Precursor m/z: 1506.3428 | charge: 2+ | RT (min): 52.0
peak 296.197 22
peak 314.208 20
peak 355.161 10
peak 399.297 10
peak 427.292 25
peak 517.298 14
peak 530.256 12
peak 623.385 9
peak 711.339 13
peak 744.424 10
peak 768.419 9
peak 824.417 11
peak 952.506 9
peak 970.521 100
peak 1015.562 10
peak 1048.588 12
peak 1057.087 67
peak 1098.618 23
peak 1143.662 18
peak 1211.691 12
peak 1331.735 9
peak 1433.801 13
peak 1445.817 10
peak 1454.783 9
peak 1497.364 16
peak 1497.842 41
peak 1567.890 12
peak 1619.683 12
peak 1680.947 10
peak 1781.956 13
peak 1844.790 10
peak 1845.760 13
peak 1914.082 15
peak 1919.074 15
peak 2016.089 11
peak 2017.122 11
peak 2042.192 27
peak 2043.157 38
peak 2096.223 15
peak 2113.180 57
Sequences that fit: {"ISIIINSSAPPHTILNELKPEQVEQLK": "99%"}
Molecular formula: C135H227N35O42
Precursor error: +0.3 ppm
Intensity explained: 70%
Bond coverage: 13 of 26
From protein: Nuclear RNA export factor 1 (NXF1, Q9UBU9)
Position in protein: 187-213
Taxon: Homo sapiens
Measured neutral mass: 3010.671 Da
Fragment matches: b3-H2O (296.197), b3 (314.208), internal PEQ (355.161), a4 (399.297), b4 (427.292), y4 (517.298), y6 (744.424), y8-H2O (952.506), y8 (970.521), y18-NH3(2+) (1048.588), y18(2+) (1057.087), y9 (1098.618), y10 (1211.691), b13 (1331.735), y12 (1454.783), prec-NH3(2+) (1497.842), y13 (1567.890), y14 (1680.947), b18 (1914.082), y16 (1919.074), y17 (2016.089), b19 (2042.192), y18 (2113.180)

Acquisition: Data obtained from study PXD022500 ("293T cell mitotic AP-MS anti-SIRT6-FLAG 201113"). Organism(s): Homo sapiens. Sample conditions: strain: HEK293T; material: cells; treatment: paclitaxel (mitotic arrest); time: mitosis; medium: DMEM with 10% fetal bovine serum; extract: anti-FLAG immunoprecipitation, in-gel digest. The proteins underwent trypsin digestion. Acquisition: HCD on Q Exactive HF.